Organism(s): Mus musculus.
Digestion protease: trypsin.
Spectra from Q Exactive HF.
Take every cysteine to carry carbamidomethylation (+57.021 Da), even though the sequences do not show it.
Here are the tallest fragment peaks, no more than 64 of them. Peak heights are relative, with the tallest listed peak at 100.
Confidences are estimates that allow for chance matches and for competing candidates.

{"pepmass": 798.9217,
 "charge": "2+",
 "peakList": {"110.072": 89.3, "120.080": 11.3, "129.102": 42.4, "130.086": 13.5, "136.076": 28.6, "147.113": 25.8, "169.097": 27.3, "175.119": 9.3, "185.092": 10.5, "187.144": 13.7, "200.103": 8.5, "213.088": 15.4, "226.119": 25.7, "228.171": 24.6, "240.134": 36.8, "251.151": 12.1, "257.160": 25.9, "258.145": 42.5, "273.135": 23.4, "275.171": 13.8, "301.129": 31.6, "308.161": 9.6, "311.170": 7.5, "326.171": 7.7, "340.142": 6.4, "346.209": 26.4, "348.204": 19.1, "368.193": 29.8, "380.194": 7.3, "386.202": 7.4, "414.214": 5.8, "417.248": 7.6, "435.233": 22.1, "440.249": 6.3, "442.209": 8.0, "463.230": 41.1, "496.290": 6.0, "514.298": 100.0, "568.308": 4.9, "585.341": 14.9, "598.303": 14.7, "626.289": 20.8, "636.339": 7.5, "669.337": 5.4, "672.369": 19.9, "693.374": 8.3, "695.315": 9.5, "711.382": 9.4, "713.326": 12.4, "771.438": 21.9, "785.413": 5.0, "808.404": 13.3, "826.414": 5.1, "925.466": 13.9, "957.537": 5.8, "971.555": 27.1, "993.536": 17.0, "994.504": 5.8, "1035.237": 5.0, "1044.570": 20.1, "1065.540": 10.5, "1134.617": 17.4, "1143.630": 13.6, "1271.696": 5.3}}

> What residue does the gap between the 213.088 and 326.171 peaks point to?
Delta = 113.083; match: leucine or isoleucine (L/I) (residue mass 113.084).

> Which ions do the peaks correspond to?
147.113: y1 +K, 275.171: y2 +Q, 346.209: y3 +A, 417.248: y4 +A, 514.298: y5 +P, 585.341: y6 +A, 672.369: y7 +S, 771.438: y8 +V, 971.555: y10 +SI, 1134.617: y11 +Y, 636.339: y12 2+ +H, 213.088: b2 +DP, 326.171: b3 +L, 463.230: b4 +H, 626.289: b5 +Y, 713.326: b6 +S, 826.414: b7 +I, 129.102: y1-H2O, 130.086: y1-NH3, 257.160: y2-H2O, 258.145: y2-NH3, 568.308: y6-NH3, 308.161: b3-H2O, 695.315: b6-H2O, 808.404: b7-H2O, 994.504: b9-H2O, 1065.540: b10-H2O, 185.092: a2, 435.233: a4, 598.303: a5, 169.097: AP internal, 200.103: AQ internal, 240.134: APA internal, 251.151: LH internal, 273.135: HY-CO internal, 301.129: HY internal, 311.170: APAA internal, 348.204: PLH internal, 368.193: PAAQ internal, 414.214: LHY internal, 711.382: PLHYSI internal, 110.072: imm(H), 136.076: imm(Y)

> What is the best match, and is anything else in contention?
DPLHYSIVSAPAAQK
Conf.: 0.99